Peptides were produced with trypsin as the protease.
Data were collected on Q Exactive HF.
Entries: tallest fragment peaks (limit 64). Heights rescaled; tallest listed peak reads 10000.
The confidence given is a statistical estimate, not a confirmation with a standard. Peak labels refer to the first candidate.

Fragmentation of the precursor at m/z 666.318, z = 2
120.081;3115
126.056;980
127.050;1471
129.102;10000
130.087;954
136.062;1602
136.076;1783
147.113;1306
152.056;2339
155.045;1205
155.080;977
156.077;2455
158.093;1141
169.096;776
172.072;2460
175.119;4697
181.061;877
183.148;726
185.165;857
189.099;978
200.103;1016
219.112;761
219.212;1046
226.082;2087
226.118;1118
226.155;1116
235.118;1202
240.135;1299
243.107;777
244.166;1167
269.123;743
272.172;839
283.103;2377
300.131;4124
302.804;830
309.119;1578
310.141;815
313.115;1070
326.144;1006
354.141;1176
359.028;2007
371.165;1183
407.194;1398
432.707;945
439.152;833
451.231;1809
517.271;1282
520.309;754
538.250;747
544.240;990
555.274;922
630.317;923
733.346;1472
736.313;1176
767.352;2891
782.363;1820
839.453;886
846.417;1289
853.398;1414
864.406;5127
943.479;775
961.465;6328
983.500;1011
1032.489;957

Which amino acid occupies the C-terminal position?
It is lysine (K).

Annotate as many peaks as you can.
129.102	y1-18
130.087	y1-17
136.076	immonium Y
147.113	y1
155.045	b2-17
172.072	b2
283.103	b3-17
300.131	b3
310.141	int PPD
354.141	b4-17
371.165	b4
407.194	int PPPD
432.707	y8(2+)
538.250	y5-17
544.240	int PPDYA
555.274	y5
767.352	y7
864.406	y8
961.465	y9
1032.489	y10

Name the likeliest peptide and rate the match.
1) GNQAPPPDYASSK [99%]

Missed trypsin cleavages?
Missed sites: 0.

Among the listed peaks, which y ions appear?
y1, y5, y7, y8, y9 and y10.

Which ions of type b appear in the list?
b2, b3 and b4.